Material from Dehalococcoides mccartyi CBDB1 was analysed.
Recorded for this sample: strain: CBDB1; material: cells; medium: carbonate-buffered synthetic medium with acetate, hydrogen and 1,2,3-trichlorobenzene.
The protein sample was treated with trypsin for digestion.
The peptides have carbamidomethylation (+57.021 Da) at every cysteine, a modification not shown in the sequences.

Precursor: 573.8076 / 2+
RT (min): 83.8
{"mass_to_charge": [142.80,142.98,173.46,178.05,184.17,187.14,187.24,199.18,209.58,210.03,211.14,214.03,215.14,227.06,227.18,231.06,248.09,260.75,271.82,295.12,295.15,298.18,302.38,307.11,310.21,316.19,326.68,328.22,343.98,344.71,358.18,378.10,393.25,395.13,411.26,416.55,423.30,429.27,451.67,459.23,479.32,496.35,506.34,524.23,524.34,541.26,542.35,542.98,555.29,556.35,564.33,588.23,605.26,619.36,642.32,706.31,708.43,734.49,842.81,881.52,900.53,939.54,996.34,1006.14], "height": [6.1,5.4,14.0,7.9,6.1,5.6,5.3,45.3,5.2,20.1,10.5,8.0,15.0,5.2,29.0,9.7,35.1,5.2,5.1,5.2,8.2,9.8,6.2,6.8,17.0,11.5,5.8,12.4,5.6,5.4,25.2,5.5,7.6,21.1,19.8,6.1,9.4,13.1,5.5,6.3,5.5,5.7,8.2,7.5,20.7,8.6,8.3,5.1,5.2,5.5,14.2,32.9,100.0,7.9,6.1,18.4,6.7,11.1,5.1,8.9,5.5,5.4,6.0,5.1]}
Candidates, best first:
* LLTLTPLM[+15.9949]ND (prob. 0.99)
Modifications: oxidation on M8
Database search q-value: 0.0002
Source protein: Citrate (Re)-synthase (cbdbA1708, P0DO96)
Protein positions: 406-415
Taxon: Dehalococcoides mccartyi
Measured neutral mass: 1145.601 Da
Interpreted peaks:
248.09,y2+
395.13,y3+
605.26,y5+
706.31,y6+
227.18,b2+
328.22,b3+
542.35,b5+
231.06,y2-NH3+
378.10,y3-NH3+
541.26,y5-CH4SO+
588.23,y5-NH3+
310.21,b3-H2O+
423.30,b4-H2O+
524.34,b5-H2O+
734.49,b7-H2O+
881.52,b8-H2O+
199.18,a2+
187.14,int LT-CO
211.14,int PL
215.14,int LT
298.18,int TLT-H2O
316.19,int TLT
358.18,int PLM[+15.9949]
429.27,int LTLT
459.23,int TPLM[+15.9949]